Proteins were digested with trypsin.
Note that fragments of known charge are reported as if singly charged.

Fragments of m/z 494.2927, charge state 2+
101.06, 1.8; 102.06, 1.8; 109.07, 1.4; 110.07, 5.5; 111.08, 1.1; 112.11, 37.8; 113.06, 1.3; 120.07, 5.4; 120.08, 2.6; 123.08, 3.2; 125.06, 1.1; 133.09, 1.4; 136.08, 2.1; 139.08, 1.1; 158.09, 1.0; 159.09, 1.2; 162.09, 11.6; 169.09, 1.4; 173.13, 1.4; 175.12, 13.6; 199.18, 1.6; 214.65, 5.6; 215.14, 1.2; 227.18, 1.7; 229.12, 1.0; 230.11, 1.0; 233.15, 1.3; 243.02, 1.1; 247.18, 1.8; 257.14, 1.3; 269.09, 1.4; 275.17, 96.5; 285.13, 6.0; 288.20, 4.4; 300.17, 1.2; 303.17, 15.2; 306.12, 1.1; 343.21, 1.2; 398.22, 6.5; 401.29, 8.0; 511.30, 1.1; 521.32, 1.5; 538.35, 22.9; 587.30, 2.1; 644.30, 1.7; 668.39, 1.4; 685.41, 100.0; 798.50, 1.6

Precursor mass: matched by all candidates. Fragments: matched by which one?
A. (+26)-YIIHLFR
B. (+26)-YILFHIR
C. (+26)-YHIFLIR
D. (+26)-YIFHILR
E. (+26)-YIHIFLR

D

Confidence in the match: good, 85%
Peaks accounted for:
mz,ion
175.12,y(1)
288.20,y(2)
401.29,y(3)
538.35,y(4)
685.41,y(5)
343.21,y(5)++
798.50,y(6)
303.17,b(2)
587.30,b(4)
158.09,y(1)-NH3
521.32,y(4)-NH3
668.39,y(5)-NH3
162.09,a(1)
275.17,a(2)
199.18,internal IL-CO
227.18,internal IL
257.14,internal FH-CO
285.13,internal FH
398.22,internal IFH
511.30,internal IFHI
110.07,imm(H)
120.08,imm(F)
136.08,imm(Y)